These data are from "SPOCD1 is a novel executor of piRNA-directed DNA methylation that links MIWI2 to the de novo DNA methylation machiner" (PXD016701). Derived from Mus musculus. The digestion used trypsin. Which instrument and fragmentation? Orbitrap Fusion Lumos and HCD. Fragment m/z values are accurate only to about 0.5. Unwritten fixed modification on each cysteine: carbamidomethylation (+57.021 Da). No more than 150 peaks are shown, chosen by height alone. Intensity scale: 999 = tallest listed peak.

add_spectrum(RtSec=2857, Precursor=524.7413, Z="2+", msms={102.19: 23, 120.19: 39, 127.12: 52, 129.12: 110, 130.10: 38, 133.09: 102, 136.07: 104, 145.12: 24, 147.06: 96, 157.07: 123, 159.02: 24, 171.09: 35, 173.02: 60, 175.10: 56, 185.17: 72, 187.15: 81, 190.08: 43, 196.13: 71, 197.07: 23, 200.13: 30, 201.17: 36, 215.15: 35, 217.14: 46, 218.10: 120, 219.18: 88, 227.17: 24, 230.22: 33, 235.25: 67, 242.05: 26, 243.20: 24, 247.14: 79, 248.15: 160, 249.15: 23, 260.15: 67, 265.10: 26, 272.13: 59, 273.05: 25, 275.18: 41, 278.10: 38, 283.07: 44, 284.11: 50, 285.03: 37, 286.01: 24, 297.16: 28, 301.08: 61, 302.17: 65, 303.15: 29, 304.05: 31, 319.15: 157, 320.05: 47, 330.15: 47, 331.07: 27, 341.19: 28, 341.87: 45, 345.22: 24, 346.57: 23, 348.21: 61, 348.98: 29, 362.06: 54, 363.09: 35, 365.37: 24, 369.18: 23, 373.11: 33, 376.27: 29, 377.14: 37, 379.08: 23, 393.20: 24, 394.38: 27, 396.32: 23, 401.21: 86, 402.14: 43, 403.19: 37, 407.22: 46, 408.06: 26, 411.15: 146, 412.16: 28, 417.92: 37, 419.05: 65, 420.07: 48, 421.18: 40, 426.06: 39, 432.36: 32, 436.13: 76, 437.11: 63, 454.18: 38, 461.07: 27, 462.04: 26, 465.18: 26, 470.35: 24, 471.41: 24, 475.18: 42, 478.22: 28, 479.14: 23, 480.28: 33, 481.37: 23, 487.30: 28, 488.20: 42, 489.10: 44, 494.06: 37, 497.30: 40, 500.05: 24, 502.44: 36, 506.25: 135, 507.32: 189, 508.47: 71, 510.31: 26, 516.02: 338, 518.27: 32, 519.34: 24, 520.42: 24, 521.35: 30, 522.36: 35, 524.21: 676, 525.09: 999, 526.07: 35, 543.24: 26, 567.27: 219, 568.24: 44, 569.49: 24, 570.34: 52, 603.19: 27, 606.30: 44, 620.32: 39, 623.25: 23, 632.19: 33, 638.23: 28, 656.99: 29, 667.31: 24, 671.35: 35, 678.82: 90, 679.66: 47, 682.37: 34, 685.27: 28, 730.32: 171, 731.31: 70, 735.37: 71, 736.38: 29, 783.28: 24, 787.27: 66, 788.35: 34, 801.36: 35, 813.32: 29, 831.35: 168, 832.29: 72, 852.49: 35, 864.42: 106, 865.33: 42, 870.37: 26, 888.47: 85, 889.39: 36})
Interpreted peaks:
* 129.12 = y1-H2O
* 133.09 = a1
* 136.07 = imm. Y
* 147.06 = y1
* 190.08 = a2
* 218.10 = b2
* 248.15 = y2
* 301.08 = b3-H2O
* 319.15 = b3
* 393.20 = y3-H2O
* 411.15 = y3
* 412.16 = y3 13C
* 510.31 = y4
* 516.02 = p-H2O^2
* 567.27 = y5
* 568.24 = y5 13C
* 638.23 = b6
* 730.32 = y6
* 731.31 = y6 13C
* 783.28 = b7-H2O
* 801.36 = b7
* 831.35 = y7
* 832.29 = y7 13C
* 870.37 = y8-H2O
* 888.47 = y8
* 889.39 = y8 13C
Ranked matches:
#1 CGTYGVYTK (confident, 99%)
PTMs: only the fixed ones | Formula: C46H69N11O15S | Share of listed intensity explained: 27% | Taxon: Mus musculus | Observed mass: 1047.468 Da | Residues whose order the peaks leave open: none